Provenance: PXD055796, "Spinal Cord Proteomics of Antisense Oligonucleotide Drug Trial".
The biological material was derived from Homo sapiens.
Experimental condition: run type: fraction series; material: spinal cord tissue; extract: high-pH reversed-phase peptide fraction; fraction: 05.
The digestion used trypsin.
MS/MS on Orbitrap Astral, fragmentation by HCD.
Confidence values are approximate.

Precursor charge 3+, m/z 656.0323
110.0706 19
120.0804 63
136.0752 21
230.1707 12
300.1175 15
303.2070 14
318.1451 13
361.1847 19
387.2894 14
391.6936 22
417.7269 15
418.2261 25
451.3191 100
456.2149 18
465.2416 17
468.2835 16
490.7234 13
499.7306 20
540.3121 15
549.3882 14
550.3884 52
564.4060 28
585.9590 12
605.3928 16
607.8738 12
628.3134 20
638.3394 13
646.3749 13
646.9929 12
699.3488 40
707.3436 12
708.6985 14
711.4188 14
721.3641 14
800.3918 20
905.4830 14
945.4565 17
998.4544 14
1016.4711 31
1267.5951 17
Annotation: 136.0752 imm. Y, 451.3191 y1, 468.2835 b1, 550.3884 y2, 628.3134 b2, 699.3488 b3, 800.3918 b4, 998.4544 b6-H2O, 1016.4711 b6
Plausible peptides:
  (+304.21)-YC(+57.02)ATESLSSLVK(+304.21): 0.99
PTMs: a TMTpro tag on the N-terminus, carbamidomethylation on C2 and a TMTpro tag on K12; Calculated monoisotopic mass: 1965.0738 Da; Mass error: +0.6 ppm; Explained intensity: 37%; Neutral mass: 1965.075 Da